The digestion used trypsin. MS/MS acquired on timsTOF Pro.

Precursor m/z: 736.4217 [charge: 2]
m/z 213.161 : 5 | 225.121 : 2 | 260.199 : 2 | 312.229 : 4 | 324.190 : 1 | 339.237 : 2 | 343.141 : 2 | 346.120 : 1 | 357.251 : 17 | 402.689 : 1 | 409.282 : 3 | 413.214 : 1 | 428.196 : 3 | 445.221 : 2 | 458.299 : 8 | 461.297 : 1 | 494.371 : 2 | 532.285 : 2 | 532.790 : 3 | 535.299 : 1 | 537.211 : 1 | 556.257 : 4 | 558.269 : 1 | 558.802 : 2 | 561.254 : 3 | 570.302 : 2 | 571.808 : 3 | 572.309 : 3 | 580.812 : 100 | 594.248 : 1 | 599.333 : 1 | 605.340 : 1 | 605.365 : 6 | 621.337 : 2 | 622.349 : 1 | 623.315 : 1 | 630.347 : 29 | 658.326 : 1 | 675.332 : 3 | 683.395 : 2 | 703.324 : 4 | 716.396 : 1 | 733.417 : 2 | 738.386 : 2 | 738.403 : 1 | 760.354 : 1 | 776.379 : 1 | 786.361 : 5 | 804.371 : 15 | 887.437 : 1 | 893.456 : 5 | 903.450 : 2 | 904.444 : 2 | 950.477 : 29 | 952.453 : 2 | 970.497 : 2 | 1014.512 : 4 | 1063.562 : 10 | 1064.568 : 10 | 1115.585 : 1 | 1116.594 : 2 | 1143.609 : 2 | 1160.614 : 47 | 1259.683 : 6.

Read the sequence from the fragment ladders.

The neutral mass is 1470.829 Da for the 2+ precursor at m/z 736.4217.

y ions read from the C-terminal end; the starting point is water plus a proton (19.018):
y2 260.199: +241.181 = a gap consistent with K + L/I
y3 357.251: +97.052 = P
y4 458.299: +101.048 = T
y5 605.365: +147.066 = F
y6 733.417: +128.052 = Q
y7 893.456: +160.039 = C(+57.02)
y8 950.477: +57.021 = G
y9 1063.562: +113.085 = L/I
y10 1160.614: +97.052 = P
y11 1259.683: +99.069 = V
MH+ exceeds the last y ion by 212.15, corresponding to a gap consistent with L/I + V

The b-ion series, read from the N-terminus, with a start of 1.007 (one proton):
b2 213.161: +212.154 = a gap consistent with L/I + V
b3 312.229: +99.068 = V
b4 409.282: +97.053 = P
b? 1115.585: +706.303 = a gap, left open
MH+ minus water minus the last b ion: 338.24 = a gap, left open

These steps get as far as [212.154]VPLGC(cam)QFTP[241.181], leaving the gaps open. L stands for leucine or isoleucine, which have the same mass.

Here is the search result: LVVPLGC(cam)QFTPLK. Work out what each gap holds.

LV accounts for the 212.154 gap (calc. 212.152).
LK accounts for the 241.181 gap (calc. 241.179).
The whole peptide comes to 1470.827 Da, against 1470.829 measured.

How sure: secure
Ions assigned:
213.161 → b(2)
260.199 → y(2)
312.229 → b(3)
339.237 → y(3)-18
346.120 → internal-GC(cam)Q
357.251 → y(3)
409.282 → b(4)
428.196 → internal-PLGC(cam)
458.299 → y(4)
532.285 → y(9)(2+)
537.211 → internal-C(cam)QFT
556.257 → internal-PLGC(cam)Q
571.808 → y(10)-18(2+)
572.309 → y(10)-18(2+) iso1
580.812 → y(10)(2+)
605.365 → y(5)
621.337 → y(11)-18(2+)
630.347 → y(11)(2+)
703.324 → internal-PLGC(cam)QF
716.396 → y(6)-17
733.417 → y(6)
893.456 → y(7)
950.477 → y(8)
1063.562 → y(9)
1064.568 → y(9) iso1
1115.585 → b(10)
1116.594 → b(10) iso1
1160.614 → y(10)
1259.683 → y(11)